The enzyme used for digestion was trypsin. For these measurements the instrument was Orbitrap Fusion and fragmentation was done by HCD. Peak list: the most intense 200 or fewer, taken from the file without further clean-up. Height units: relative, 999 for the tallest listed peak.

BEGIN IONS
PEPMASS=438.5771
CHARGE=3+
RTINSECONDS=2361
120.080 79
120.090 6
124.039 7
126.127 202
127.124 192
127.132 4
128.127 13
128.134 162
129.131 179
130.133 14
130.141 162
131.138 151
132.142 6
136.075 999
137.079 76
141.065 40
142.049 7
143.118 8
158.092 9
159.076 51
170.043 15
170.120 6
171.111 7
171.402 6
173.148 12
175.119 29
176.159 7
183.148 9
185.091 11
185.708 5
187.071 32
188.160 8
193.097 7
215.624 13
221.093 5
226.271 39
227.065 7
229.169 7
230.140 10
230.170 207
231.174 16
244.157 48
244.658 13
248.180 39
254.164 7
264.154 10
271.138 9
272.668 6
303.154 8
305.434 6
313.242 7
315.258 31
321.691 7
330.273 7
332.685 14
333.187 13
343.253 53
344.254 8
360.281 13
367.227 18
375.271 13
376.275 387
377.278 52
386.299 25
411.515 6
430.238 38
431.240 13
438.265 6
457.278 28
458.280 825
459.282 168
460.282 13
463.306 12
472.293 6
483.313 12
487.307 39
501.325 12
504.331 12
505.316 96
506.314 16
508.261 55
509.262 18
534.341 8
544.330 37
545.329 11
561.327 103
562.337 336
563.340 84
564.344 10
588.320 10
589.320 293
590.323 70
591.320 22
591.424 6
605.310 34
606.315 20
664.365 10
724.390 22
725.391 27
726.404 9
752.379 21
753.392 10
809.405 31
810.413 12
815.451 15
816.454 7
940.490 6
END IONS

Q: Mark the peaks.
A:
136.075 Imm-Y
458.280 b2
376.275 y1
562.337 y3
589.320 b3
230.170 whole tag
126.127 tag reporter
127.124 tag reporter
129.131 tag reporter
459.282 b2 iso1
128.134 tag reporter
130.141 tag reporter
131.138 tag reporter
561.327 a3
505.316 y2
563.340 y3 iso1
137.079 Imm-Y iso1
590.323 b3 iso1
343.253 b1
377.278 y1 iso1
159.076 int. GE-CO
244.157 y2-H2O^2
487.307 y2-H2O
544.330 y3-H2O
187.071 int. GE
809.405 b5
315.258 a1
724.390 a4
752.379 b4
231.174 whole tag iso1
130.133 tag reporter
128.127 tag reporter
460.282 b2 iso2
244.658 y2-H2O^2 iso1
810.413 b5 iso1
545.329 y3-H2O iso1
564.344 y3 iso2
344.254 b1 iso1
193.097 int. YG-CO
132.142 tag reporter iso1
272.668 y3-H2O^2
221.093 int. YG
127.132 tag reporter

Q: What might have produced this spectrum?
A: [TMT6plex]-LDMYGEK[TMT6plex]
Confidence in the match: confident

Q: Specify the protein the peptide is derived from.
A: AP-3 complex subunit mu-1 (AP3M1, Q9Y2T2), residues 392 to 398 (other genes whose proteins hold it: 1).